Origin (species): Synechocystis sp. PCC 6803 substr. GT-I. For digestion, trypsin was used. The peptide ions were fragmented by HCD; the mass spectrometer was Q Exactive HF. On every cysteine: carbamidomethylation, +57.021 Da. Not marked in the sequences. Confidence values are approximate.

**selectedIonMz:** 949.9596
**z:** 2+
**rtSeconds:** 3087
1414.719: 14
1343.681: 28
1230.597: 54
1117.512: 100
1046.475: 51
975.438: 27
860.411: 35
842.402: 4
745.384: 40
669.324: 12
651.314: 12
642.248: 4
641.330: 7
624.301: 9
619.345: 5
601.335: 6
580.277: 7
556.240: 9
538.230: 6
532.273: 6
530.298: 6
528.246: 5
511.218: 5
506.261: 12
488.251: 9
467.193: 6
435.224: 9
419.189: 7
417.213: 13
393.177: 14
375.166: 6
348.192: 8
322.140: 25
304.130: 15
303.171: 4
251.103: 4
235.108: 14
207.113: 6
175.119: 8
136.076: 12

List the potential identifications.
YASYALIAADN(deam)NVLDER
Reliability: 95%

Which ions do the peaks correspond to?
immonium Y (136.076), y(1) (175.119), a(2) (207.113), b(2) (235.108), internal-SY (251.103), b(3)-H2O (304.130), b(3) (322.140), internal-YAL (348.192), internal-ASYA (393.177), y(3) (419.189), internal-SYAL (435.224), b(4)-H2O (467.193), a(5) (528.246), y(4) (532.273), b(5)-H2O (538.230), b(5) (556.240), a(6) (641.330), b(6)-H2O (651.314), b(6) (669.324), y(6) (745.384), y(7)-H2O (842.402), y(7) (860.411), y(8) (975.438), y(9) (1046.475), y(10) (1117.512), y(11) (1230.597), y(12) (1343.681), y(13) (1414.719)

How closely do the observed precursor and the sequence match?
The expected m/z is 949.9602, making the error -0.6 ppm.

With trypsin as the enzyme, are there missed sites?
None.

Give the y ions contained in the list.
y1, y3, y4, y6, y7, y8, y9, y10, y11, y12 and y13.

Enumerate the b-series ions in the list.
b2, b3, b5 and b6.